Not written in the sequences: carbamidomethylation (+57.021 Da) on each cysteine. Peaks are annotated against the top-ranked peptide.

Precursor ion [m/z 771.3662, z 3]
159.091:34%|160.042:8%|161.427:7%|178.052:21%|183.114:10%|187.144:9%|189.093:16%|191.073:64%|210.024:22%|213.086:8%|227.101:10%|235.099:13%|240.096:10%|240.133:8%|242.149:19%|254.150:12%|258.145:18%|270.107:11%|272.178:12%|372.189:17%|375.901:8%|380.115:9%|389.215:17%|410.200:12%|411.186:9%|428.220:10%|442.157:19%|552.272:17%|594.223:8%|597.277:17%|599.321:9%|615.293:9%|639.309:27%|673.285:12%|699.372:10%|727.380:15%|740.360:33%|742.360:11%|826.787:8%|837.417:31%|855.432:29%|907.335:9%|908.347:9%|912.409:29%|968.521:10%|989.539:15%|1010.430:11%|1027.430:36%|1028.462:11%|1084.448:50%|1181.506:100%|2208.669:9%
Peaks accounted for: y3 at 389.22, y4 at 552.27, y5 at 639.31, y6 at 740.36, y8 at 912.41, y9 at 1027.43, y10 at 1084.45, y11 at 1181.51, b4 at 428.22, b6 at 727.38, b8 at 855.43, b9 at 968.52, y2-NH3 at 258.15, y3-NH3 at 372.19, b4-H2O at 410.20, b4-NH3 at 411.19, b5-NH3 at 597.28, b8-H2O at 837.42, int(IGA) at 242.15, int(PGN[+0.9840]) at 270.11, int(PGN[+0.9840]GD) at 442.16, imm(W) at 159.09
Sequences that fit:
#1 QGLEWIGAIYPGN[+0.9840]GDTSYNQK (0.98)
Modified residues: deamidation on N13
Molecular formula: C103H150N26O35
Calculated mass: 2311.0757 Da
Bonds covered: 12 of 20
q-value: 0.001
Taxon: Mus musculus
Observed mass: 2311.077 Da
Stretches of unproven order: Q1-E4, W5-I6, G7-A8, G14-D15, N19-K21

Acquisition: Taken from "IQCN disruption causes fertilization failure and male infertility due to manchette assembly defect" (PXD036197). The origin of the sample is Mus musculus. The sample: strain: C57BL/6J; material: testis; time: 8 weeks of age; extract: calmodulin immunoprecipitation eluate. Proteins were digested with trypsin. Spectra from Q Exactive HF. Fragments with a clear isotope pattern were recalculated as singly charged ions.